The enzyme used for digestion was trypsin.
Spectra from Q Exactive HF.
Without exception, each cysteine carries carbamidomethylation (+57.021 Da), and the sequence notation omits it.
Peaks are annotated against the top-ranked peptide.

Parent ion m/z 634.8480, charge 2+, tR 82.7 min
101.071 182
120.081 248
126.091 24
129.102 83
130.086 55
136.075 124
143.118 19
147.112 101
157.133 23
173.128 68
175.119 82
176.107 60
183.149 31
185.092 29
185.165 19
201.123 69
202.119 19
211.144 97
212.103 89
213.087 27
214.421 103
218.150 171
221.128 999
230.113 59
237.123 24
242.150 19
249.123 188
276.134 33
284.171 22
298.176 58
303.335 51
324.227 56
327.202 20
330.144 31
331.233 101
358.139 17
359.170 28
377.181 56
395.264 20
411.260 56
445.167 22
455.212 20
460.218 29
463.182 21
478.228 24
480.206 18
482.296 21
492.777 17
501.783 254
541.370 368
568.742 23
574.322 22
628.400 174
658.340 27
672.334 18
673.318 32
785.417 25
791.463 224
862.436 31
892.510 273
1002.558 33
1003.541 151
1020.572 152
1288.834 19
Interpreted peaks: y1 (147.112); y2 (218.150); y3 (331.233); y5 (541.370); y6 (628.400); y7 (791.463); y8 (892.510); y9 (1020.572); b2 (249.123); b3 (377.181); b4 (478.228); y1-H2O (129.102); y1-NH3 (130.086); y2-NH3 (201.123); y9-H2O (1002.558); y9-NH3 (1003.541); y9-H2O++ (501.783); b3-H2O (359.170); b4-H2O (460.218); a2 (221.128); internal PL-CO (183.149); internal SP (185.092); internal QT-CO (202.119); internal PL (211.144); internal QT-H2O (212.103); internal QT (230.113); internal FQ (276.134); internal SPL (298.176); internal PLI (324.227); internal PLIA (395.264); internal SPLI (411.260); internal QTYS (480.206); imm Q (101.071); imm F (120.081); imm Y (136.075)
ID: TFQTYSPLIAK
Est. probability: 99%
Modifications: none
Precursor error: +0.2 ppm
Backbone bonds with an ion: 8 of 10
Observed mass: 1267.681 Da
Order taken from the database: T1-F2, P7-L8